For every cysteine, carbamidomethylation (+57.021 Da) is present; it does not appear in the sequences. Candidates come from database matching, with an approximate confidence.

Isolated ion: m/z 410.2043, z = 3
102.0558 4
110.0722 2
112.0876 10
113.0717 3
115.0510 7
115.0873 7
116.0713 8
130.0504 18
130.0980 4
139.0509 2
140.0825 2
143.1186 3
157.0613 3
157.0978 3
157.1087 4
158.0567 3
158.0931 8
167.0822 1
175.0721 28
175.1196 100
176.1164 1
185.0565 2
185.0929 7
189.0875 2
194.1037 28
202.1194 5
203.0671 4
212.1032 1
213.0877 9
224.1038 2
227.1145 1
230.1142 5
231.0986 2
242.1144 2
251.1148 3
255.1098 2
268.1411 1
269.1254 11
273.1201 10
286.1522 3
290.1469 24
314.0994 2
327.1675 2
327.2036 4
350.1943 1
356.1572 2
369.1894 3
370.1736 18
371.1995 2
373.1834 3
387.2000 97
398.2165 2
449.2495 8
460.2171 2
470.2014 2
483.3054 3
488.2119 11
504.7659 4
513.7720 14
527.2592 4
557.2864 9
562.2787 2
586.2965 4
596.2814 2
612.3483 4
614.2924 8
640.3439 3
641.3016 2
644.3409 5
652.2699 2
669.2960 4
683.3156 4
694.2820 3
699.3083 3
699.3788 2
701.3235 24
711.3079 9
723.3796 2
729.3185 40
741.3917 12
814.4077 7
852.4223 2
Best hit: DSERPSGIPDR (99%)
Theoretical neutral mass: 1227.5844 Da; Intensity explained: 76%; Bonds covered: 9 of 10; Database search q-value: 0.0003; Protein: Immmunoglobulin lambda light chain variable region (IGL, A0A0A1E417); Taxon: Equus caballus; Measured neutral mass: 1227.591 Da
Peak assignments:
mz,ion
175.1196,y1 +R
290.1469,y2 +D
387.2000,y3 +P
194.1037,y3++
644.3409,y6 +SGI
741.3917,y7 +P
371.1995,y7++
449.2495,y8++ +R
513.7720,y9++ +E
557.2864,y10++ +S
203.0671,b2 +DS
488.2119,b4 +ER
729.3185,b7 +PSG
157.1087,y1-H2O
158.0931,y1-NH3
273.1201,y2-NH3
369.1894,y3-H2O
370.1736,y3-NH3
723.3796,y7-H2O
504.7659,y9-H2O++
185.0565,b2-H2O
314.0994,b3-H2O
470.2014,b4-H2O
711.3079,b7-H2O
356.1572,b7-H2O++
175.0721,a2
460.2171,a4
701.3235,a7
157.0978,internal PS-CO
167.0822,internal PS-H2O
185.0929,internal PS
213.0877,internal PD
224.1038,internal PSG-H2O
242.1144,internal PSG
268.1411,internal ER-H2O
286.1522,internal ER
373.1834,internal SER
398.2165,internal RPSG
102.0558,immonium E
112.0876,immonium R-NH3

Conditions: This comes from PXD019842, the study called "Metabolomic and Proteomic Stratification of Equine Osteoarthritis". Species of origin: Equus caballus. Digestion: trypsin. These spectra were measured on Q Exactive.